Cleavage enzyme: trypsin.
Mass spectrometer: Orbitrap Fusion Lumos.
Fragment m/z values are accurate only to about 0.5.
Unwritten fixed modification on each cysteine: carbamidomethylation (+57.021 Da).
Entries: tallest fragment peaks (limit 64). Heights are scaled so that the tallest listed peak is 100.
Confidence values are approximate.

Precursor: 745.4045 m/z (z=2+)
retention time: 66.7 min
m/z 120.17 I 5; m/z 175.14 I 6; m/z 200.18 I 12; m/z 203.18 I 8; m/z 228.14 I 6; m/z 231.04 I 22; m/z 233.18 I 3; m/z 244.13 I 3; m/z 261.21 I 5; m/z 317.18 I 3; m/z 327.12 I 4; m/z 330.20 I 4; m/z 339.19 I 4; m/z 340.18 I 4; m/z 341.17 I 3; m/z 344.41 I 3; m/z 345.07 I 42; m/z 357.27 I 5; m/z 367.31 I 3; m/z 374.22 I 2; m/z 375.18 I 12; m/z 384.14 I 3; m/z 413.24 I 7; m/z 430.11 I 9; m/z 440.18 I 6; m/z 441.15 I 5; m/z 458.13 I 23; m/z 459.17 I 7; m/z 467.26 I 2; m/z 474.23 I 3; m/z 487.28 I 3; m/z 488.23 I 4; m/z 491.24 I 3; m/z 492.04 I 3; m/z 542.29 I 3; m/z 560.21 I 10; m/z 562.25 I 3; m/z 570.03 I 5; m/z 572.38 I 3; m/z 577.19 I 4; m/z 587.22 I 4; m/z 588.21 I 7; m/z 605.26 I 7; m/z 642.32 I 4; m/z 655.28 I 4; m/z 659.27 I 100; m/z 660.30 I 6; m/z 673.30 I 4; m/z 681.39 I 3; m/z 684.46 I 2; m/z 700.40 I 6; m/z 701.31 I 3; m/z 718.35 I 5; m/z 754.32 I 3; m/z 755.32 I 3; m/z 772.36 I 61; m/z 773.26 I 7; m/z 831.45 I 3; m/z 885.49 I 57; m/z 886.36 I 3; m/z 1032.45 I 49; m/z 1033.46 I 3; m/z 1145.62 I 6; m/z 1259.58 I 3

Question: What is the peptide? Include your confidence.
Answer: {"TENLFILPASQTR": 0.99}

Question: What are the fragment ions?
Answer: 120.17 F immonium; 175.14 y1+; 203.18 a2+; 231.04 b2+; 317.18 a3+; 327.12 b3-H2O+; 330.20 y6++; 345.07 b3+; 430.11 a4+; 440.18 b4-H2O+; 458.13 b4+; 459.17 b4+ M+1; 474.23 y4-NH3+; 491.24 y4+; 562.25 y5+; 577.19 a5+; 587.22 b5-H2O+; 588.21 b5-NH3+; 605.26 b5+; 642.32 y6-NH3+; 659.27 y6+; 660.30 y6+ M+1; 700.40 b6-H2O+; 718.35 b6+; 754.32 y7-H2O+; 755.32 y7-NH3+; 772.36 y7+; 773.26 y7+ M+1; 831.45 b7+; 885.49 y8+; 886.36 y8+ M+1; 1032.45 y9+; 1033.46 y9+ M+1; 1145.62 y10+; 1259.58 y11+